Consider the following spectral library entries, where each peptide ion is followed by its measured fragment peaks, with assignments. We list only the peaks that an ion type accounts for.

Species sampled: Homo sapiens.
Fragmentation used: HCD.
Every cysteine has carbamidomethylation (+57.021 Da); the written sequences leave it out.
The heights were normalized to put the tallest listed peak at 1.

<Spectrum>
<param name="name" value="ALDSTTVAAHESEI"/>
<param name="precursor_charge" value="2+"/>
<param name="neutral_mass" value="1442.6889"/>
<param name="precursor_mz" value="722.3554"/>
<mz>102.06 110.07 132.10 157.13 185.13 203.07 209.10 229.12 243.13 267.11 280.14 300.16 316.15 338.15 369.18 379.21 409.18 483.18 596.27 614.28 685.32 738.34 756.35 855.42 938.46 956.47 1057.52 1144.55 1241.56 1259.57</mz>
<intensity>0.04 0.25 0.04 1.00 0.47 0.08 0.07 0.11 0.09 0.16 0.10 0.24 0.04 0.10 0.05 0.05 0.14 0.06 0.06 0.33 0.18 0.06 0.24 0.12 0.05 0.19 0.10 0.11 0.05 0.17</intensity>
<ion>"imm. E" "imm. H" "y1" "a2" "b2" "int. DS" "int. AH" "int. LD" "y2-H2O" "int. HE" "int. AAH" "b3" "int. LDS" "int. AHE" "b4-H2O" "int. VAAH" "int. AAHE" "int. HESE" "y5-H2O" "y5" "y6" "y7-H2O" "y7" "y8" "y9-H2O" "y9" "y10" "y11" "y12-H2O" "y12"</ion>
</Spectrum>
Posterior probability: 0.99

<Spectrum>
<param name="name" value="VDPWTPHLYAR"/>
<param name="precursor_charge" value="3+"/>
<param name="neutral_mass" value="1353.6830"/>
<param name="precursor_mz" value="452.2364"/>
<mz>110.07 136.08 159.09 175.12 187.11 215.10 235.12 256.15 284.14 288.13 330.19 378.71 380.87 385.18 409.22 420.23 429.24 513.27 522.30 659.36 756.41 857.46 1043.54</mz>
<intensity>0.37 0.05 0.37 0.21 0.45 0.33 0.16 0.37 0.51 0.09 0.32 0.39 0.74 0.10 0.30 0.11 0.07 0.10 0.39 0.06 1.00 0.43 0.09</intensity>
<ion>"imm. H" "imm. Y" "imm. W" "y1" "a2" "b2" "int. PH" "int. PW-CO" "int. PW" "int. WT" "y5++" "y6++" "y9+++" "int. PWT" "y3" "y7-H2O++" "y7++" "y8-H2O++" "y4" "y5" "y6" "y7" "y8"</ion>
</Spectrum>
Posterior probability: 0.99

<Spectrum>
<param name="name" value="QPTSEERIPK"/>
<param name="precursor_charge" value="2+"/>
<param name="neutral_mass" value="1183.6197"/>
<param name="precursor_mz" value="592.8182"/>
<mz>129.10 130.09 147.11 161.09 189.09 198.12 208.11 209.09 226.12 226.15 244.17 309.16 310.14 357.25 397.18 513.35 525.23 526.22 583.81 584.31 624.38 642.40 771.43 811.36 858.47 924.44 959.52</mz>
<intensity>0.25 0.07 0.20 0.09 0.04 0.04 0.58 0.19 0.07 0.24 1.00 0.03 0.09 0.06 0.06 0.20 0.05 0.04 0.22 0.37 0.04 0.30 0.20 0.43 0.24 0.48 0.59</intensity>
<ion>"y1-H2O" "y1-NH3" "y1" "int. TS-CO" "int. TS" "a2" "b2-H2O" "b2-NH3" "b2" "y2-H2O" "y2" "b3-H2O" "b3-NH3" "y3" "b4-NH3" "y4" "b5-H2O" "b5-NH3" "p-H2O++" "p-NH3++" "y5-H2O" "y5" "y6" "b7-NH3" "y7" "b8-NH3" "y8"</ion>
</Spectrum>
Posterior probability: 0.99